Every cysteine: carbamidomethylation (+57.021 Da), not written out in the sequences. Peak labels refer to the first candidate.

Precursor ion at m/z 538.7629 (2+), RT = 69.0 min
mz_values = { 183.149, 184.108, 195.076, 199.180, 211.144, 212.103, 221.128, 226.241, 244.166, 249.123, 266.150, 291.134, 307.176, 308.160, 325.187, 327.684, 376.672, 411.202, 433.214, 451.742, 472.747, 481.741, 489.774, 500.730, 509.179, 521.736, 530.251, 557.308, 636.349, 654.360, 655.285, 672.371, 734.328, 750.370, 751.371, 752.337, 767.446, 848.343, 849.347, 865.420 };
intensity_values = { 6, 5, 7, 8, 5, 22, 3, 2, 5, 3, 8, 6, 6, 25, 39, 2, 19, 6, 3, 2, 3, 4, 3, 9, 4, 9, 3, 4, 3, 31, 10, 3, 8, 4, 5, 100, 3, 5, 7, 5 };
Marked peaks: y2 (244.166) | y5 (655.285) | y6 (752.337) | y6²⁺ (376.672) | y7 (865.420) | y7²⁺ (433.214) | y8²⁺ (481.741) | b2 (212.103) | b3 (325.187) | y5-H3PO4 (557.308) | y6-H3PO4 (654.360) | y6-H2O (734.328) | y6-H3PO4²⁺ (327.684) | y7-H3PO4 (767.446) | b2-NH3 (195.076) | b3-H2O (307.176) | b3-NH3 (308.160) | a2 (184.108) | parent-H3PO4²⁺ (489.774) | parent-NH3²⁺ (530.251) | PL-CO internal (183.149) | PL internal (211.144) | PPFS[Phospho] internal (509.179)
First choice: NPLPPFS[Phospho]PK
Confidence: firm
Formula: C48H74N11O15P
Monoisotopic mass: 1075.5103 Da
Error: +0.8 ppm
Explained intensity: 79%
Measured neutral mass: 1075.511 Da
Order taken from the database: P5-S7, P8-K9

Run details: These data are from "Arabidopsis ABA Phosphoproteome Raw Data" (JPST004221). Biological source: Arabidopsis thaliana. Protease: trypsin. For these measurements the instrument was Q Exactive and fragmentation was done by HCD.